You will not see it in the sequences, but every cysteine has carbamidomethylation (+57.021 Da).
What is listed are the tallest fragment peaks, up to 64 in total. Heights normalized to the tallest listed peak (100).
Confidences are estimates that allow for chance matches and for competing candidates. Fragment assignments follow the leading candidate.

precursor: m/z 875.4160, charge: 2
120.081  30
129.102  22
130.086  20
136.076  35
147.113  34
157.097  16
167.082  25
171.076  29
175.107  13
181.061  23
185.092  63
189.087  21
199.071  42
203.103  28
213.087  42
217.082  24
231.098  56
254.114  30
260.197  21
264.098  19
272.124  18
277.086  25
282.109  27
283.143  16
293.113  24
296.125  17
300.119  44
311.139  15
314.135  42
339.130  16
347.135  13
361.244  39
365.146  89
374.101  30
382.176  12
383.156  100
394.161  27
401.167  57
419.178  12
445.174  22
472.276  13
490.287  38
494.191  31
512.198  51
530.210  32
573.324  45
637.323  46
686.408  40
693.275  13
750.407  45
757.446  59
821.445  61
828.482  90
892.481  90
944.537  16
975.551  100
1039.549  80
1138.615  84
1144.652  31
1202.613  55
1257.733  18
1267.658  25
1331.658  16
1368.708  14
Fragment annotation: y9-CH4SO (975.551), y8-CH4SO (828.482), y8 (892.481), y10-CH4SO (1138.615), y9 (1039.549), y7 (821.445), y7-CH4SO (757.446), b4-H2O (401.167), y10 (1202.613), y5 (637.323), y5-CH4SO (573.324), y6 (750.407), b3-H2O (300.119), b2-H2O (199.071), y6-CH4SO (686.408), y3 (361.244), y4 (490.287), immonium Y (136.076), y1 (147.113), b5-H2O (530.210), immonium F (120.081), int(TEY) (394.161), y11-CH4SO (1267.658), b2 (217.082), y1-H2O (129.102), a2 (189.087), y2 (260.197), y1-NH3 (130.086), y11 (1331.658), y12-CH4SO (1368.708), y4-H2O (472.276), b6-H2O (693.275), b4 (419.178), int(YFA) (382.176)
Proposed peptide: ESTTEYFAALM(+15.99)ETLK
Certainty: near certain, 99%
Elemental formula: C77H120N16O28S
Precursor mass error: -0.2 ppm
Explained intensity: 59%
Protein match: RRP12-like protein (LOC118274901, A0A9R0EWI9)
Taxon: Spodoptera frugiperda

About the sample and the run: Species listed for the study: Spodoptera frugiperda and Trichoplusia ni. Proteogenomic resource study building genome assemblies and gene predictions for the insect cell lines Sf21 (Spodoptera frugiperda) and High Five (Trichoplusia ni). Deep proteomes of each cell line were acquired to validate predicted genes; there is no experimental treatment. Conditions of this sample: strain: Sf21; material: cells; extract: tryptic peptides, high pH reversed-phase prefractionated; method: MaxQuant Andromeda peak list, HCD FTMS. The digest was prepared with trypsin. Processing: isotope clusters collapsed and converted to charge 1; other peaks left as measured.